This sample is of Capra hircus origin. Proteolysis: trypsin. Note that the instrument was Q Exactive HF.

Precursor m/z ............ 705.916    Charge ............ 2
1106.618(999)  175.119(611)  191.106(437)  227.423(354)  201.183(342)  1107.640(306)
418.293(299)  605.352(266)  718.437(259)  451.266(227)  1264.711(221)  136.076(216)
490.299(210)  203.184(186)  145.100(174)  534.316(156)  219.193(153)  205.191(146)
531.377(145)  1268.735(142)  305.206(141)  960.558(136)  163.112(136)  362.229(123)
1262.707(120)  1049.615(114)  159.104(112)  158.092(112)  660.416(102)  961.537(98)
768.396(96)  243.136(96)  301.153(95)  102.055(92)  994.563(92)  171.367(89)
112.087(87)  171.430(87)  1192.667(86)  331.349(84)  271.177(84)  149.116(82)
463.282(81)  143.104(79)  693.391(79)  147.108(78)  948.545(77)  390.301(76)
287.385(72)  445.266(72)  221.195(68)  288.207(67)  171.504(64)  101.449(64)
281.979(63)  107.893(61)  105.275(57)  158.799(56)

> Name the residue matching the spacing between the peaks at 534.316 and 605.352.
The difference is 71.036, which corresponds to alanine (A), residue mass 71.037.

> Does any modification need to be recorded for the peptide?
The answer is yes: an iTRAQ 8-plex tag on the N-terminus.

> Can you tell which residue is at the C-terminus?
R, arginine.

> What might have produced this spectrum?
1) [+304.2054]-GTAAILEYLR	99%

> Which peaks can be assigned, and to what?
102.055 = immonium E, 112.087 = immonium R-17, 136.076 = immonium Y, 158.092 = y1-17, 175.119 = y1, 271.177 = y2-17, 288.207 = y2, 362.229 = b1, 445.266 = b2-18, 451.266 = y3, 463.282 = b2, 534.316 = b3, 605.352 = b4, 693.391 = y5, 718.437 = b5, 948.545 = y8, 960.558 = b7, 1049.615 = y9

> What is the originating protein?
Leucine-rich repeat-containing protein 40 (LRRC40, A0A452F127), residues 588 to 597; the same sequence is also encoded elsewhere (other genes: 1).

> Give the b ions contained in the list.
b1, b2, b3, b4, b5 and b7.

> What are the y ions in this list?
y1, y2, y3, y5, y8 and y9.

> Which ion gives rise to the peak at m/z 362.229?
m/z 362.229 corresponds to b1, i.e. the first residue (G), charge 1+.